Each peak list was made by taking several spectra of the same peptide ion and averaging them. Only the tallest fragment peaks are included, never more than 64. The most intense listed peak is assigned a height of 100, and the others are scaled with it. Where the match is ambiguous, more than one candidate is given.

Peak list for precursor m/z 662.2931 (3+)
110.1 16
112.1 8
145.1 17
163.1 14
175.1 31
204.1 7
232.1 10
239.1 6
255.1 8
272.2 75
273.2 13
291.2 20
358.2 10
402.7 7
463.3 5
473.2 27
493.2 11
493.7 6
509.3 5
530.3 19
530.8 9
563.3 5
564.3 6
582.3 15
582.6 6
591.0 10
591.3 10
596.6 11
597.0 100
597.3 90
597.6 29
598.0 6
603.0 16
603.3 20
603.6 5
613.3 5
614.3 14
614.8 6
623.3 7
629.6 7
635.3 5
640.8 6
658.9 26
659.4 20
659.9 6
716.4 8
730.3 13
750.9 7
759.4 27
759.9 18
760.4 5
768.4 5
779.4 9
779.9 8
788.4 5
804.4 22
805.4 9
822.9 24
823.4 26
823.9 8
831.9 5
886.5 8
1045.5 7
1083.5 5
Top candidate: [+144.1021]-SGS[+79.9663]DAGEVRPPTPAS[+79.9663]PR
Posterior probability: 0.90
Also possible: [+144.1021]-SGS[+79.9663]DAGEVRPPT[+79.9663]PASPR [0.05]
Mods: an iTRAQ 4-plex tag on the N-terminus, phosphorylation on S3 and phosphorylation on S15 | Share of listed intensity explained: 32% | Bond coverage: 6 of 16 | From protein: Signal-induced proliferation-associated protein 1 (Sipa1, P46062) | Position in protein: 51-67 | Organism: Mus musculus | Residues the ladder does not order: S3-R9, P11-S15
Peak assignments for the leading candidate: 145.1 (b2++); 175.1 (y1); 204.1 (a1); 232.1 (b1); 272.2 (y2); 358.2 (b3-H3PO4); 402.7 (y8-H3PO4++); 473.2 (b4-H3PO4); 493.2 (b9-H3PO4++ or y4-NH3); 509.3 (y5-H3PO4); 591.0 (b10++); 614.3 (a5); 623.3 (y12-H3PO4++); 640.8 (b12-H3PO4++); 658.9 (y13-H3PO4++); 716.4 (y14-H3PO4++); 730.3 (b7-H3PO4); 788.4 (y7-NH3); 804.4 (y8-H3PO4); 1083.5 (b9)

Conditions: In terms of species, the sample is from Mus musculus. Fragment ions were generated by HCD. Expect fragment mass errors of up to 0.5 m/z.